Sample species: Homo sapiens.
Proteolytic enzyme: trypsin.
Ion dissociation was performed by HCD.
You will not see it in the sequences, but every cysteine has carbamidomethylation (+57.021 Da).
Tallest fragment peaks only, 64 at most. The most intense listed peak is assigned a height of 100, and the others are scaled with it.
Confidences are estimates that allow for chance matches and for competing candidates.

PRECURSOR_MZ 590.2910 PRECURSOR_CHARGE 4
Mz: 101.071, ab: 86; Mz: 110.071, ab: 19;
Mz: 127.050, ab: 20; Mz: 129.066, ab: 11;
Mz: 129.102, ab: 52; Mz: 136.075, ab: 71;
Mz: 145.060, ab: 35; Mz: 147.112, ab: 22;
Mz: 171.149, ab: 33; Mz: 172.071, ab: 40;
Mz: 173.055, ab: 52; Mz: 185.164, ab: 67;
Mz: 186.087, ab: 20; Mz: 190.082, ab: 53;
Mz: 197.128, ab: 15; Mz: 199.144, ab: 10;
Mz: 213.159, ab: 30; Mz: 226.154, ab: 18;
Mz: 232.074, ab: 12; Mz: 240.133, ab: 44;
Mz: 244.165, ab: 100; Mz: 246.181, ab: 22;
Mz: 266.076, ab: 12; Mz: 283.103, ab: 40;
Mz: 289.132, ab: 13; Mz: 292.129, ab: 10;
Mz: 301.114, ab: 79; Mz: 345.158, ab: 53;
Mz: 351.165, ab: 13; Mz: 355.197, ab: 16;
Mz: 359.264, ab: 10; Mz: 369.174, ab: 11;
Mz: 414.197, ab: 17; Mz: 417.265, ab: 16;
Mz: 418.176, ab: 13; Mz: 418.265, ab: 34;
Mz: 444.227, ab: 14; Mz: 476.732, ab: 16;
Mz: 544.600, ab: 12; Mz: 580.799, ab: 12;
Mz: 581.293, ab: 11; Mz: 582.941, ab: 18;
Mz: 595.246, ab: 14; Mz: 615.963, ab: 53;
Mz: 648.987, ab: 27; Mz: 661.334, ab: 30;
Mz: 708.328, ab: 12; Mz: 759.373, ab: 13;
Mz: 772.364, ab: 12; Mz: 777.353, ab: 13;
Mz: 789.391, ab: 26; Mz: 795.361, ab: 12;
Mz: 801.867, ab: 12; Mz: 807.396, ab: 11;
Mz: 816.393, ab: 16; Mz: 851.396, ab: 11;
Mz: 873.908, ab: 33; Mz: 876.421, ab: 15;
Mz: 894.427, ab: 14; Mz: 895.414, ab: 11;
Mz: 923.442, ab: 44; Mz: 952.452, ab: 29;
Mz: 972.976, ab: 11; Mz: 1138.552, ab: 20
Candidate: N[Deamidated]GQLVVDNHEISVYQCKEPK - good; else NGQ[Deamidated]LVVDNHEISVYQCKEPK - speculative
The fragments leave the site open.
Protein: Glyceraldehyde-3-phosphate dehydrogenase, testis-specific (GAPDHS, O14556) | Location: 135-154
Marked peaks, taking the likeliest candidate: 244.165 y2 | 101.071 imm(Q) | 301.114 b3 | 136.075 imm(Y) | 185.164 internal LV-CO | 615.963 y15+++ | 173.055 b2 | 129.102 y1-H2O | 923.442 y15++ | 283.103 b3-H2O | 145.060 a2 | 171.149 internal VV-CO | 873.908 y14++ | 213.159 internal LV | 661.334 y5 | 952.452 y7 | 648.987 y16+++ | 789.391 y6 | 147.112 y1 | 186.087 internal GQ | 1138.552 y9 | 110.071 imm(H) | 582.941 y14+++ | 226.154 y2-H2O | 414.197 b4 | 355.197 y3-H2O | 476.732 y7++ | 816.393 y13++ | 289.132 internal CK | 759.373 y12++ | 418.176 internal CKE | 544.600 y13+++ | 772.364 y6-NH3 | 972.976 y16++ | 807.396 y13-H2O++ | 292.129 internal YQ | 199.144 internal VV